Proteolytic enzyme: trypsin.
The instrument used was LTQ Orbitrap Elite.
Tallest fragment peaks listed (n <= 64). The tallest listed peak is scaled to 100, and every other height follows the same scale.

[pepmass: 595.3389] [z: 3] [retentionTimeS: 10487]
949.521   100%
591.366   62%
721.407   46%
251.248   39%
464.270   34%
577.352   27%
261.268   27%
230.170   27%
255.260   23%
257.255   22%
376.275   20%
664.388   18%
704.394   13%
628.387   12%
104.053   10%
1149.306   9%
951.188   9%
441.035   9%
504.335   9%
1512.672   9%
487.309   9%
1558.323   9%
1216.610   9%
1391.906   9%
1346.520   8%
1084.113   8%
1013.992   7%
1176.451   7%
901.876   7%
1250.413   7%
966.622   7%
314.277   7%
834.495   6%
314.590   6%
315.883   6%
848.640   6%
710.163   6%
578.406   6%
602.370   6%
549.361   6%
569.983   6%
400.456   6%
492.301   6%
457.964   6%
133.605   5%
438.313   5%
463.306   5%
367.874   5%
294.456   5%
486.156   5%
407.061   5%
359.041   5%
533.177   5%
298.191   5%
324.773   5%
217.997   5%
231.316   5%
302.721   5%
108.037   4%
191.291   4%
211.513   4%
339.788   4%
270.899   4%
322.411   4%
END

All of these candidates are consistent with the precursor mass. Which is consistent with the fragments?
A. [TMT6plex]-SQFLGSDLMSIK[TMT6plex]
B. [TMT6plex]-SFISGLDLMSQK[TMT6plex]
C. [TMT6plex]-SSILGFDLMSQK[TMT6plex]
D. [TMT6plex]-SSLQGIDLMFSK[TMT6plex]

Answer: B, [TMT6plex]-SFISGLDLMSQK[TMT6plex]. Tally of matched b and y ions: 1 for A, 9 for B, 5 for C and 2 for D.

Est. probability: 0.99
Labelled peaks:
104.053	imm M
230.170	tag ion
376.275	y_1
464.270	b_2
487.309	y_2-NH3
504.335	y_2
549.361	a_3
577.352	b_3
591.366	y_3
664.388	b_4
704.394	y_4-H2O
721.407	b_5
834.495	b_6
949.521	b_7